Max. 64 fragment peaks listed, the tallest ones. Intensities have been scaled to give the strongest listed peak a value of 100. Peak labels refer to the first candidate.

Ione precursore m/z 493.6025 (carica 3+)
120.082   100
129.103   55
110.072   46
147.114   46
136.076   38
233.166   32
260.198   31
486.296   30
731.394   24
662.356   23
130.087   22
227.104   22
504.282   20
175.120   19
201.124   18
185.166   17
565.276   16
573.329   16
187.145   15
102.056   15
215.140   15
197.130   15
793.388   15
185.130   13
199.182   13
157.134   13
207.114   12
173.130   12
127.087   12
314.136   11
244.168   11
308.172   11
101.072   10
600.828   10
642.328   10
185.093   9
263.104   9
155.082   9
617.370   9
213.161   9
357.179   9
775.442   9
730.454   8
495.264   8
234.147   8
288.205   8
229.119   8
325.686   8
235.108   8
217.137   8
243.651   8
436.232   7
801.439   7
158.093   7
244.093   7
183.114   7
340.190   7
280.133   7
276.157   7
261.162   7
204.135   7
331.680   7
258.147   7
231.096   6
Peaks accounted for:
147.114: y1
260.198: y2
486.296: y4
243.651: y4(2+)
573.329: y5
801.439: y7
308.172: b3
436.232: b4
565.276: b5
793.388: b7
129.103: y1-H2O
130.087: y1-NH3
314.136: int(SPE)
340.190: int(PEI)
101.072: immonium Q
102.056: immonium E
110.072: immonium H
Candidate peptides:
1. LGHQELDLSPEIK	firm
PTMs: none
Molecular formula: C65H107N17O22
Theoretical neutral mass: 1477.7777 Da
Error: +5.4 ppm
Explained intensity: 35%
Bond coverage: 9 of 12
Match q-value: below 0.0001
Protein match: Folic acid synthesis protein fol1 (FOL1, A0A1D8PN03)
Neutral mass: 1477.786 Da
Order not fixed by the main ion series: L1-H3, P10-E11

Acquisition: Species sampled: Candida albicans. Conditions of this sample: material: isolated mitochondria; extract: FASP trypsin digest. Digestion: trypsin. The mass spectrometer used was LTQ Orbitrap Elite, with HCD as the fragmentation method.